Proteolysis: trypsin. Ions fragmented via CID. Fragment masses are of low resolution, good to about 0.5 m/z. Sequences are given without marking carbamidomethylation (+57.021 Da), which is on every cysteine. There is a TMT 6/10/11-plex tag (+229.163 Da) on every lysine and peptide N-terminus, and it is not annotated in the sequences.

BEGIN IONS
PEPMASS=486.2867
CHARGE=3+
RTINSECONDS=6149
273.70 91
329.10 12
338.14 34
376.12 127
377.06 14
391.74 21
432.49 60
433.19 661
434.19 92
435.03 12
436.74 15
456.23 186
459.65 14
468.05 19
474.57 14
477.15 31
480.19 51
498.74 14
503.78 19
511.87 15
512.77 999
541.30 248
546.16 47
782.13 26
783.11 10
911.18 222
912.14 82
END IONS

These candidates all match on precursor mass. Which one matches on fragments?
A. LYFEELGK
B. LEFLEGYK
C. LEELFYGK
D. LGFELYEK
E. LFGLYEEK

Answer: A (LYFEELGK). Count the b and y ions that match: 7 for A, 1 for B, 2 for C, 3 for D and 2 for E.

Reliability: 0.99
Annotation: [(273.70, "y3²⁺"), (338.14, "y4²⁺"), (376.12, "y1"), (377.06, "y1 13C"), (391.74, "b4²⁺"), (433.19, "y2"), (434.19, "y2 13C"), (456.23, "b5²⁺"), (480.19, "parent-H2O³⁺"), (512.77, "b6²⁺"), (541.30, "b7²⁺"), (546.16, "y3"), (782.13, "b4"), (783.11, "b4 13C"), (911.18, "b5"), (912.14, "b5 13C")]